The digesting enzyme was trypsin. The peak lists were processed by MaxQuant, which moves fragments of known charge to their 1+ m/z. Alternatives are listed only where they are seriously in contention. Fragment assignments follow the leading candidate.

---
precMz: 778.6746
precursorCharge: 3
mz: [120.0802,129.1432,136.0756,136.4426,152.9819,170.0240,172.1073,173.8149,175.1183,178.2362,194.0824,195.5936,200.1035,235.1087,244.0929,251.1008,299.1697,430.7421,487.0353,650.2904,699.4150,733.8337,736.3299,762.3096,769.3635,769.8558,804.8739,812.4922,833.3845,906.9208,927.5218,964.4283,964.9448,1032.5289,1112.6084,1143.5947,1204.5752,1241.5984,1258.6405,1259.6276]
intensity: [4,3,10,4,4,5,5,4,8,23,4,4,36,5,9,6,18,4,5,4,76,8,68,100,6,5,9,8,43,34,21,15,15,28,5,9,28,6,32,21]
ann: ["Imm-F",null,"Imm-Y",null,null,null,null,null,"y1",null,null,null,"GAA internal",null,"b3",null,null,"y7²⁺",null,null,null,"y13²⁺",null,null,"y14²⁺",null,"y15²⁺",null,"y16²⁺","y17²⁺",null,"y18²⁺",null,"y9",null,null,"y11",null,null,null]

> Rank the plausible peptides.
{"AGDYDFGAAFDGDGDRN(+0.98)MIIGR": "probable, 90%"}

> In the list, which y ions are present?
y1, y7, y9, y11, y13, y14, y15, y16, y17 and y18.